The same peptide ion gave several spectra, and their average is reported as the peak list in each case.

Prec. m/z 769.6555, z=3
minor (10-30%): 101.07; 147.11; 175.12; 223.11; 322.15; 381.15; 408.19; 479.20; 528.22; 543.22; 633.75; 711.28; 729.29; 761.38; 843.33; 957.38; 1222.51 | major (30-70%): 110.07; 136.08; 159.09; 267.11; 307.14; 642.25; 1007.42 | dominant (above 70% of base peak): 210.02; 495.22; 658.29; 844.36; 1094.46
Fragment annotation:
y1 +K	147.11
y2 +C(cam)	307.14
y3 +T	408.19
y4 +S	495.22
y5 +Y	658.29
y6 +W	844.36
y7 +Y	1007.42
y8 +S	1094.46
y9 +Q	1222.51
b2 +HE	267.11
b3 +N	381.15
b4 +F	528.22
b5 +N	642.25
b6 +S	729.29
b7 +N	843.33
b8 +N	957.38
b8(2+)	479.20
b9(2+) +Q	543.22
b6-H2O	711.28
immonium Q	101.07
immonium H	110.07
immonium Y	136.08
immonium W	159.09
Suggested sequence: HENFNSNNQQSYWYSTC(cam)K, 99%
Molecular formula: C99H135N29O34S
Theoretical neutral mass: 2305.9447 Da
Explained intensity: 85%
Residues whose order the peaks leave open: H1-E2

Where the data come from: Sample: Escherichia coli. Spectra were acquired by HCD fragmentation.